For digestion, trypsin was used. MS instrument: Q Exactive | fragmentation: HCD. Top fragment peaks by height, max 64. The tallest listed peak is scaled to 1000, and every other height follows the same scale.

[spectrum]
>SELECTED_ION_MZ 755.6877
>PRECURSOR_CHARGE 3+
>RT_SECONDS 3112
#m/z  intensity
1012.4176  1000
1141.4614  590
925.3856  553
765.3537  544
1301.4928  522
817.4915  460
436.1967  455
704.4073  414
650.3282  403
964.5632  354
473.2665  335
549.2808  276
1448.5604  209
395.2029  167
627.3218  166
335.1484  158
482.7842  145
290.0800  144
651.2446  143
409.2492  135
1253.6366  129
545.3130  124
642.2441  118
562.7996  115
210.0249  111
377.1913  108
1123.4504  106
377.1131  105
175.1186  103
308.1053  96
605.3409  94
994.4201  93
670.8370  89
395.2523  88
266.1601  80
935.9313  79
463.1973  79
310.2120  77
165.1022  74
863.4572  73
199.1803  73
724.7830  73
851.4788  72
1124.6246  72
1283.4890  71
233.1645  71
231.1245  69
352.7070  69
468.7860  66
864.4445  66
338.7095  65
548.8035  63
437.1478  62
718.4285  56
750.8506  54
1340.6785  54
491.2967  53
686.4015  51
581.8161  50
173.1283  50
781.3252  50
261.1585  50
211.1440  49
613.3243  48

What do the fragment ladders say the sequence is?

Precursor record: m/z 755.6877 | charge 3+ | neutral mass 2264.041 Da.

Here is the y series, read from the C-terminus and starting from water plus a proton (19.018):
y1 175.1186: +156.1008 = R
y2 335.1484: +160.0298 = C(+57.02)
y3 436.1967: +101.0483 = T
y4 549.2808: +113.0841 = L/I
y5 650.3282: +101.0474 = T
y6 765.3537: +115.0255 = D
y7 925.3856: +160.0319 = C(+57.02)
y8 1012.4176: +87.0320 = S
y9 1141.4614: +129.0438 = E
y10 1301.4928: +160.0314 = C(+57.02)
y11 1448.5604: +147.0676 = F
Subtract the last y ion from the whole peptide (MH+): 816.49 = a gap of unknown composition

The b series is read from the N-terminus and starts from a proton (1.007):
b2 266.1601: +265.1528 = a gap that may be H + K (this step gives no order)
b3 395.2029: +129.0428 = E
b5 605.3409: +210.1380 = a gap that may be L/I + P (this step gives no order)
b6 704.4073: +99.0664 = V
b7 817.4915: +113.0842 = L/I
b8 964.5632: +147.0717 = F
b10 1253.6366: +289.0734 = a gap that may be C(+57.02) + E (this step gives no order)

These singly charged ions give only part of the sequence: (265.1528 Da)E(210.1380 Da)VLFC[+57.0215]ESC[+57.0215]DTLTC[+57.0215]R. Any L could be I.

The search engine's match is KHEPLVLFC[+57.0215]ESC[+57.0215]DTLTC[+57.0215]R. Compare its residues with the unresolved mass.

KH accounts for the 265.1528 gap (calc. 265.154).
PL accounts for the 210.1380 gap (calc. 210.137).
Its calculated mass is 2264.039 Da, and the precursor gives 2264.041.

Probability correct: 0.99
Fragment ions:
y8	1012.4176
y9	1141.4614
y7	925.3856
y6	765.3537
y10	1301.4928
b7	817.4915
y3	436.1967
b6	704.4073
y5	650.3282
b8	964.5632
y4	549.2808
y11	1448.5604
b3	395.2029
b10++	627.3218
y2	335.1484
b8++	482.7842
internal-C[+57.0215]E	290.0800
y10++	651.2446
b7++	409.2492
b10	1253.6366
y10-H2O++	642.2441
b9++	562.7996
b3-H2O	377.1913
y9-H2O	1123.4504
internal-C[+57.0215]ES	377.1131
y1	175.1186
internal-FC[+57.0215]	308.1053
b5	605.3409
b11++	670.8370
b2	266.1601
y15++	935.9313
y7++	463.1973
internal-PLV	310.2120
y11++	724.7830
y10-H2O	1283.4890
internal-LF-CO	233.1645
b6++	352.7070
internal-FC[+57.0215]E	437.1478
b12++	750.8506
b6-H2O	686.4015
y12++	781.3252
internal-LF	261.1585
internal-PL	211.1440